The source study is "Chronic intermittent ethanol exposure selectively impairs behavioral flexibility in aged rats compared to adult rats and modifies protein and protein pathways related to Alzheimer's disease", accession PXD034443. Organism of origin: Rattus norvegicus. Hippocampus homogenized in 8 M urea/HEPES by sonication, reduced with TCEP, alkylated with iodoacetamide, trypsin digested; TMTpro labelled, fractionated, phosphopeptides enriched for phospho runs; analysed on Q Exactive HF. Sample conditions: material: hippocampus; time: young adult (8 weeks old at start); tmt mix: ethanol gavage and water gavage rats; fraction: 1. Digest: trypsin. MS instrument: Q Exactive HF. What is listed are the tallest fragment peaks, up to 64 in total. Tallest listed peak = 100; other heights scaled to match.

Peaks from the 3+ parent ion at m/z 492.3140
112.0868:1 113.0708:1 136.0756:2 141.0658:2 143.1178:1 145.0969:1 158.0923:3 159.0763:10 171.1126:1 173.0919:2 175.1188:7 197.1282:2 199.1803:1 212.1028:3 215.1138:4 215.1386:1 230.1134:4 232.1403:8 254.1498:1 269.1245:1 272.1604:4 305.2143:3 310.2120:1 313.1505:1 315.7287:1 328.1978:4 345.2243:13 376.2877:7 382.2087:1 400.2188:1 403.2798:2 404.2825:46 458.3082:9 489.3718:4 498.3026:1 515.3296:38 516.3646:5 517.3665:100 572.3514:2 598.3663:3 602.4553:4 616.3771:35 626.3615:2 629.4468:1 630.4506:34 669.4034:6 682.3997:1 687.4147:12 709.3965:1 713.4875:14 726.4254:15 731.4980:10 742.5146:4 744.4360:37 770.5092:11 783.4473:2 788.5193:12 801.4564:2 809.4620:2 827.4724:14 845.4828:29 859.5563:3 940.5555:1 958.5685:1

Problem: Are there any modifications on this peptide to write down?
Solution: Modified: yes (a TMTpro tag on the N-terminus).

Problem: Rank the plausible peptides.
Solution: {"[+304.2071]-VLITGATGLLGR": "confident"}

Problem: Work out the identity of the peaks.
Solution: 175.12 = y1, 232.14 = y2, 345.22 = y3, 458.31 = y4, 515.33 = y5, 616.38 = y6, 687.41 = y7, 744.44 = y8, 845.48 = y9, 958.57 = y10, 404.28 = b1, 517.37 = b2, 630.45 = b3, 731.50 = b4, 788.52 = b5, 859.56 = b6, 158.09 = y1-17, 215.11 = y2-17, 328.20 = y3-17, 498.30 = y5-17, 598.37 = y6-18, 669.40 = y7-18, 726.43 = y8-18, 827.47 = y9-18, 940.56 = y10-18, 713.49 = b4-18, 770.51 = b5-18, 376.29 = a1, 489.37 = a2, 602.46 = a3, 141.07 = int(TG-18), 143.12 = int(GL-28), 145.10 = int(AT-28), 159.08 = int(TG), 171.11 = int(GL), 173.09 = int(AT), 197.13 = int(IT-18), 212.10 = int(TGA-18), 215.14 = int(IT), 230.11 = int(TGA), 254.15 = int(ITG-18), 272.16 = int(ITG), 112.09 = Imm-R-17, 305.21 = intact tag

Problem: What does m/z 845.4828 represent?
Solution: It is y9 at m/z 845.4828: the last 9 residues (TGATGLLGR), charge 1+.

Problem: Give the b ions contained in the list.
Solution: b1, b2, b3, b4, b5 and b6.